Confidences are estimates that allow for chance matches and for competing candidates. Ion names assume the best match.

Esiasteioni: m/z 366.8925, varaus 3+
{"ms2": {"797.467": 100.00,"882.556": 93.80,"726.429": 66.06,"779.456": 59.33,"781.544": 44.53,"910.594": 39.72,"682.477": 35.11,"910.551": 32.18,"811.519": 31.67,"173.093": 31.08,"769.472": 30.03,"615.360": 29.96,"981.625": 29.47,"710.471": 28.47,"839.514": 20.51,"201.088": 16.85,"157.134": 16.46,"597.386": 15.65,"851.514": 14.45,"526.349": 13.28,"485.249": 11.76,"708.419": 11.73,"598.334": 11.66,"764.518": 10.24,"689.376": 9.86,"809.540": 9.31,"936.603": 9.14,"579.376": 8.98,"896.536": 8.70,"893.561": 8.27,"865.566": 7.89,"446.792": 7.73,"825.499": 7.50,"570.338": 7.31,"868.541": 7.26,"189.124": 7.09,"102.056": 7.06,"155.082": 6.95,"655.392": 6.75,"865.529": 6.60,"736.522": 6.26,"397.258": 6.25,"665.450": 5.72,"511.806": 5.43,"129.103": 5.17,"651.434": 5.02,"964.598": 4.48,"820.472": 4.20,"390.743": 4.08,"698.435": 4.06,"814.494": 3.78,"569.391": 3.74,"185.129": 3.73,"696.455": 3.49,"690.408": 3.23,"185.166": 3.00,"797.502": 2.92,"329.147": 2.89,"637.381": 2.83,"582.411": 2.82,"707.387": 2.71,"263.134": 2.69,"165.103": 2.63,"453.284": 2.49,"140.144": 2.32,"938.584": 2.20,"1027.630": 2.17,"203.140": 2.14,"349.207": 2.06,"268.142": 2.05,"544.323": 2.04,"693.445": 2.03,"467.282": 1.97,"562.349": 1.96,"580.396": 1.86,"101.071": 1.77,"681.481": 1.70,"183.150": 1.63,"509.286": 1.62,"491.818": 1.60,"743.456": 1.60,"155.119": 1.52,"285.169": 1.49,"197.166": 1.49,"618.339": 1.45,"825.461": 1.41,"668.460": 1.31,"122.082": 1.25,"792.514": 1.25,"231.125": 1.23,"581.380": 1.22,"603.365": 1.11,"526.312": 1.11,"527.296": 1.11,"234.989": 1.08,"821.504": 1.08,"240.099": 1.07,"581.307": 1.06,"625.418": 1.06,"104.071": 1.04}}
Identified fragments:
y2 +VA 189.124
y9 1027.630
b2 +AE 201.088
b3 +Q 329.147
b4 +R 485.249
b5 +L 598.334
b6 +K 726.429
b7 +A 797.467
b8 +I 910.551
b5-NH3 581.307
b6-H2O 708.419
b7-H2O 779.456
a2 173.093
a5 570.338
a6 698.435
a7 769.472
a8 882.556
int(QRLK) 526.349
int(EQRL) 527.296
imm. Q 101.071
imm. E 102.056
Plausible peptides:
* AEQRLKAIVA [0.99]
PTMs: none; Elemental formula: C48H87N15O14; Mass error: -0.0 ppm; Intensity explained: 48%; Bond coverage: 8 of 9; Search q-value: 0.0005; Taxon: Homo sapiens; Residues whose order the peaks leave open: V9-A10

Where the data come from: organism=Homo sapiens. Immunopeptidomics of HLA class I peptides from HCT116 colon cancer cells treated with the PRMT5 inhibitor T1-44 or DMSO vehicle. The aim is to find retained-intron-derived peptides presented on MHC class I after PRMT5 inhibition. Sample conditions: strain: HCT116; material: colon cancer cells. Prep note: protease digestion skipped. Mass spectrometer: Orbitrap Fusion Lumos.